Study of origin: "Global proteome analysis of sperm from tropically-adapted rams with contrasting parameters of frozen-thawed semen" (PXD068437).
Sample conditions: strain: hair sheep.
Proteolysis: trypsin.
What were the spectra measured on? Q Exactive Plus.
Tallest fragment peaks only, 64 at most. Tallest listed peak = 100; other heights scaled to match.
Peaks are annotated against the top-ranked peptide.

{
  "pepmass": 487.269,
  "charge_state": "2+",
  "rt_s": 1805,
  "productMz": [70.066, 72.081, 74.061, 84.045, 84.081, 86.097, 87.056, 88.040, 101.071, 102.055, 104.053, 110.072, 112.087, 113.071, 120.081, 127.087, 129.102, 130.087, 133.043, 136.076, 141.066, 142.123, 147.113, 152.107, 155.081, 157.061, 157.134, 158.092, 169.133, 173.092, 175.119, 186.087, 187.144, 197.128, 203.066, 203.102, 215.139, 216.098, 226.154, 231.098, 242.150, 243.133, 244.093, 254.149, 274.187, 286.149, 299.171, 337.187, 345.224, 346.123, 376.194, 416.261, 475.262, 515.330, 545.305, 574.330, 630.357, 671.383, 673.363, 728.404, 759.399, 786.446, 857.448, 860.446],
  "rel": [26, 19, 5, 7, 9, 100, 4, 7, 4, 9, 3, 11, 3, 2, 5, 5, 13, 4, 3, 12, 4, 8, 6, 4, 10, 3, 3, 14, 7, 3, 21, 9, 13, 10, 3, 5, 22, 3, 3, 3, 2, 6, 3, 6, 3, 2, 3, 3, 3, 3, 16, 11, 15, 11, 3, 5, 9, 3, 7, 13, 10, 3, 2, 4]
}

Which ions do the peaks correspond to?
175.119 [y1+ +R], 274.187 [y2+ +V], 345.224 [y3+ +A], 416.261 [y4+ +A], 515.330 [y5+ +V], 630.357 [y6+ +D], 759.399 [y7+ +E], 860.446 [y8+ +T], 215.139 [b2+ +LT], 158.092 [y1-NH3+], 197.128 [b2-H2O+], 187.144 [a2+], 203.102 [int(TE-CO)], 231.098 [int(TE)], 242.150 [int(VAA)], 346.123 [int(TED)], 72.081 [immonium V], 74.061 [immonium T], 84.045 [immonium E-H2O], 86.097 [immonium L/I], 88.040 [immonium D], 102.055 [immonium E], 112.087 [immonium R-NH3]

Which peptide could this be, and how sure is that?
LTEDVAAVR
Assignment confidence: 99%
Probably mixed in: LEGPVVGSGR, 2+, precursor 485.77. Ions: 243.133 [b2+], 376.194 [y4+], 475.262 [y5+], 574.330 [y6+], 671.383 [y7+], 728.404 [y8+], 857.448 [y9+]